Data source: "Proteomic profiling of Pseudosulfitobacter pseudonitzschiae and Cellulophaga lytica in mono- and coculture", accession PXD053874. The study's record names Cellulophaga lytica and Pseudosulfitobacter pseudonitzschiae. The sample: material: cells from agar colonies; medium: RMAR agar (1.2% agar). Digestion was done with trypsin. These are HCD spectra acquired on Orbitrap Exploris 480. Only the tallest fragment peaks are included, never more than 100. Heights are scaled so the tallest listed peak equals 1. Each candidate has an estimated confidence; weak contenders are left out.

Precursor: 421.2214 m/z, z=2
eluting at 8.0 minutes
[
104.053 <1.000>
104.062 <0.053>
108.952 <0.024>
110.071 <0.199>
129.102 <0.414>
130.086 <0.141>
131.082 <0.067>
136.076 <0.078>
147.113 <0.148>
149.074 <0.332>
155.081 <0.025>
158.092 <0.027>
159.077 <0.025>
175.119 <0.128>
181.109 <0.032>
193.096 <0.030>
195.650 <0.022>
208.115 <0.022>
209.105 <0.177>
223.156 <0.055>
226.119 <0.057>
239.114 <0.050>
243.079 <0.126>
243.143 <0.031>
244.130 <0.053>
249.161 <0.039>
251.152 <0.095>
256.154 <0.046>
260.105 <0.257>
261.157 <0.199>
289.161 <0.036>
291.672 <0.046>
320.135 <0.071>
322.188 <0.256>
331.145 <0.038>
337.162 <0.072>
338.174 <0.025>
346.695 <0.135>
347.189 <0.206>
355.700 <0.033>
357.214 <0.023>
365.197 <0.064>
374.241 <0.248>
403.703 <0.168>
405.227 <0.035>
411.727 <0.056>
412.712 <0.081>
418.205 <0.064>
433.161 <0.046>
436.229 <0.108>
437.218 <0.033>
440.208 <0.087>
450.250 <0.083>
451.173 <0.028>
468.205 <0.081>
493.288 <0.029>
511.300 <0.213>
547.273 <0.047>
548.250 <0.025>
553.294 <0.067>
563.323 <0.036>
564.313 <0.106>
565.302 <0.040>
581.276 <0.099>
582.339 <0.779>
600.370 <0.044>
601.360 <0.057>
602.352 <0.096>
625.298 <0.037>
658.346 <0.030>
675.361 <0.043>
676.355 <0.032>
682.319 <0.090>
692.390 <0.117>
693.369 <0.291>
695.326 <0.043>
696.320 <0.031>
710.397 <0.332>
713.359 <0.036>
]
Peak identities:
147.113 y1
261.157 y2
374.241 y3
511.300 y4
256.154 y4^2+
582.339 y5
291.672 y5^2+
710.397 y6
355.700 y6^2+
260.105 b2
331.145 b3
468.205 b4
695.326 b6
129.102 y1-18
130.086 y1-17
244.130 y2-17
357.214 y3-17
493.288 y4-18
693.369 y6-17
347.189 y6-17^2+
243.079 b2-17
451.173 b4-17
440.208 a4
412.712 parent-17^2+
181.109 internal AH-28
209.105 internal AH
223.156 internal HL-28
251.152 internal HL
322.188 internal AHL
337.162 internal QAH
365.197 internal HLN
436.229 internal AHLN
450.250 internal QAHL
104.053 imm. M
110.071 imm. H
Peptide call: MQAHLNK - 99%
Modified residues: none
Molecular formula: C35H60N12O10S
Precursor mass error: +0.8 ppm
Explained intensity: 69%
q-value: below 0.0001
Species: Cellulophaga lytica
Residues the ladder does not order: none